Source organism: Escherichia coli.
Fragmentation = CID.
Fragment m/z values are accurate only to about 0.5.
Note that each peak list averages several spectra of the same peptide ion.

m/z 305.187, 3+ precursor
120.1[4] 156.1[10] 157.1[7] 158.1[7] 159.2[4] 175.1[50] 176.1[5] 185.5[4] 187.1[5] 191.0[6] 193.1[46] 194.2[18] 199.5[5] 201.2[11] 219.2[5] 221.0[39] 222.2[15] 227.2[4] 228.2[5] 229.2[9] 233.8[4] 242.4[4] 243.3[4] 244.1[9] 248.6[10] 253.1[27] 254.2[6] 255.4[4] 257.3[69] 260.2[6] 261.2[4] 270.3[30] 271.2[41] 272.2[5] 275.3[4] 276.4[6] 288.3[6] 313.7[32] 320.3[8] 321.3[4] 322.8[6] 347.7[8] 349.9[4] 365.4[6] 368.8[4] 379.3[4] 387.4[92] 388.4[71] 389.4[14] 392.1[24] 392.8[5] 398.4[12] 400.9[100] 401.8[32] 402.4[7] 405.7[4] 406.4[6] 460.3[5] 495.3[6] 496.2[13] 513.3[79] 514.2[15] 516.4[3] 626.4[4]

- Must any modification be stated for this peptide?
  No, none to report.

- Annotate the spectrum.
  175.1 = y1 +R | 288.3 = y2 +L | 201.2 = y3 2+ +L | 193.1 = b4 2+ | 513.3 = b5 +E | 257.3 = b5 2+ | 313.7 = b6 2+ +L | 270.3 = b3 or y2-H2O | 514.2 = b5 iso1

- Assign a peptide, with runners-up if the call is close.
  VGINELLR (confidence 0.98)

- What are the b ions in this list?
  b4, b5 and b6.

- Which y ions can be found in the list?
  y1, y2 and y3.